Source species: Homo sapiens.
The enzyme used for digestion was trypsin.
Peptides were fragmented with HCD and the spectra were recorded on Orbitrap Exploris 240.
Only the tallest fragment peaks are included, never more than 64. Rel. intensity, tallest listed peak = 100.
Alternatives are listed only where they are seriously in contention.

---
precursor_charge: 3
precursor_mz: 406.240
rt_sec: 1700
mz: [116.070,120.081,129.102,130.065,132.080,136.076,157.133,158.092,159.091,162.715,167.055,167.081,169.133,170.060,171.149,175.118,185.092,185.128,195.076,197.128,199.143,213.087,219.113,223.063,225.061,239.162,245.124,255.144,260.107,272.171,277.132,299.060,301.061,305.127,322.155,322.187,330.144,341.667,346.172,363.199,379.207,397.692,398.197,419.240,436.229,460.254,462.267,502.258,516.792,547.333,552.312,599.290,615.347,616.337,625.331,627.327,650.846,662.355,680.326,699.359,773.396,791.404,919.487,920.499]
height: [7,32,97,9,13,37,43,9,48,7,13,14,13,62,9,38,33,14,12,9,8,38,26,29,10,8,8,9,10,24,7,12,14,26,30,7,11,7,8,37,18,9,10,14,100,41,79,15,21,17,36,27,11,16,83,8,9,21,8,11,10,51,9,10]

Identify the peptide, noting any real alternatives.
LALKEDKFPR (very high)

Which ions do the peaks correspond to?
{"120.081": "imm F", "157.133": "a2+", "158.092": "y1-NH3+", "175.118": "y1+", "185.128": "b2+", "255.144": "y2-NH3+", "272.171": "y2+", "419.240": "y3+", "460.254": "y7++", "516.792": "y8++", "547.333": "y4+", "552.312": "y9++", "662.355": "y5+", "773.396": "y6-H2O+", "791.404": "y6+", "919.487": "y7+", "920.499": "y7+ 13C"}

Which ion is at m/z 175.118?
At m/z 175.118 the ion is y1+, which denotes the last residue (R), charge 1+.

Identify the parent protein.
Myb-binding protein 1A (MYBBP1A, Q9BQG0), residues 274 to 283.

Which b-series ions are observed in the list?
b2.